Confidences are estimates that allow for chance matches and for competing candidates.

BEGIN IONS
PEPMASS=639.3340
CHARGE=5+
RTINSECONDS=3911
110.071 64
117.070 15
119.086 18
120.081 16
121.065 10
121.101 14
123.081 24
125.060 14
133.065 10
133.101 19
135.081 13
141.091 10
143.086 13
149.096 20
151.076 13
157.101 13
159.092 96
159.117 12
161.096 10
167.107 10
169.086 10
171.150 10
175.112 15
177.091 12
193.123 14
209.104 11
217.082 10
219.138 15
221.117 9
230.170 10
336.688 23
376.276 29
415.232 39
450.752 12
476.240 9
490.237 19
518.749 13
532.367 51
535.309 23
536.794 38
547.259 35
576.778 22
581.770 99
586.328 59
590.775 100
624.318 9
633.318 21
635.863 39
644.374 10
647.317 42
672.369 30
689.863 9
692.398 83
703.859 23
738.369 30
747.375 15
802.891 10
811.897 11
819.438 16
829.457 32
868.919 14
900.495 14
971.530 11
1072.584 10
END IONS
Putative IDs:
1. [TMT6plex]-TGFHFC[Carbamidomethyl]GGSLISENWVVTAAHC[Carbamidomethyl]GVK[TMT6plex] (very strong, 99%)
Theoretical neutral mass: 3191.6050 Da
Error: +8.9 ppm
Explained intensity: 74%
Cleavages seen: 21 of 24
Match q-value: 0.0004
Source protein: Chymotrypsinogen B (Ctrb1, Q9CR35)
Position in protein: 55-79
Measured neutral mass: 3191.634 Da
Matched peaks:
- 110.07: immonium H
- 120.08: immonium F
- 159.09: immonium W
- 209.10: int(AH)
- 217.08: int(SE)
- 230.17: intact tag
- 336.69: b4++
- 376.28: y1
- 415.23: y5++
- 450.75: y6++
- 490.24: b6++
- 518.75: b7++
- 532.37: y3
- 535.31: b3
- 536.79: y8++
- 547.26: b8++
- 581.77: b9-H2O++
- 586.33: y9++
- 590.78: b9++
- 635.86: y10++
- 644.37: a4
- 647.32: b10++
- 672.37: b4
- 692.40: y4
- 703.86: b11++
- 738.37: b12-H2O++
- 747.38: b12++
- 802.89: b13-H2O++
- 811.90: b13++
- 819.44: b5
- 829.46: y5
- 868.92: b14++
- 900.50: y6
- 971.53: y7
- 1072.58: y8

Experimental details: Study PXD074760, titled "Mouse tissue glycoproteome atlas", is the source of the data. The sample under study is from Mus musculus. Digestion of the proteins employed trypsin. Instrument and fragmentation method: Orbitrap Exploris 240, HCD.